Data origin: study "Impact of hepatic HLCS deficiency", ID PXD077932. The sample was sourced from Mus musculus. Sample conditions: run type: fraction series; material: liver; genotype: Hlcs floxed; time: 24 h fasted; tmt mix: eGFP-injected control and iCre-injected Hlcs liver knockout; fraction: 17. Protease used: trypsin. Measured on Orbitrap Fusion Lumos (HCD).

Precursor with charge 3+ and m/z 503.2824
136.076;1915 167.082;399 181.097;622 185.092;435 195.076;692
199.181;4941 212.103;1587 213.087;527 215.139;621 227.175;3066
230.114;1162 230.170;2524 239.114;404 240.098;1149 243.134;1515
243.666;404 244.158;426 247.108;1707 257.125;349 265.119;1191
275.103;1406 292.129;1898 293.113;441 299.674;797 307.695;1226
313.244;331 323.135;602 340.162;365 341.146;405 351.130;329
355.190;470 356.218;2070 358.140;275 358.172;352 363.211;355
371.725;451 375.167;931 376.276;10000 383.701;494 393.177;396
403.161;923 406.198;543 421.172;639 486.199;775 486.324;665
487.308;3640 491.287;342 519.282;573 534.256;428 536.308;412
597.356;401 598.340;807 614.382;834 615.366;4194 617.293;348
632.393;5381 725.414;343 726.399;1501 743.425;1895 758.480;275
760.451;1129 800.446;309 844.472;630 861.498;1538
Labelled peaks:
136.076 imm. Y
199.181 a2
212.103 int. QT-H2O
215.139 int. LE-CO
227.175 b2
230.114 int. QT
230.170 cleaved tag
243.134 int. LE
244.158 y2-NH3(2+)
257.125 int. QQ
265.119 int. EY-CO
275.103 int. EY-H2O
292.129 int. YQ
293.113 int. EY
340.162 int. QTQ-H2O
356.218 b3
358.172 int. QTQ
375.167 int. YQT-H2O
376.276 y1
393.177 int. YQT
403.161 int. EYQ-H2O
406.198 int. LEY
421.172 int. EYQ
486.324 y2-H2O
487.308 y2-NH3
491.287 a4
519.282 b4
534.256 int. LEYQ
614.382 y3-H2O
615.366 y3-NH3
632.393 y3
743.425 y4-NH3
760.451 y4
844.472 y5-NH3
861.498 y5
Best candidate: ILEYQTQQQK(tmt), 0.99
Formula: C64[13C]4H111N16[15N]O21
Matched intensity: 78%
Bonds covered: 7 of 9
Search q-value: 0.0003
Protein: Peroxisomal acyl-coenzyme A oxidase 2 (Acox2, Q9QXD1)
Taxon: Mus musculus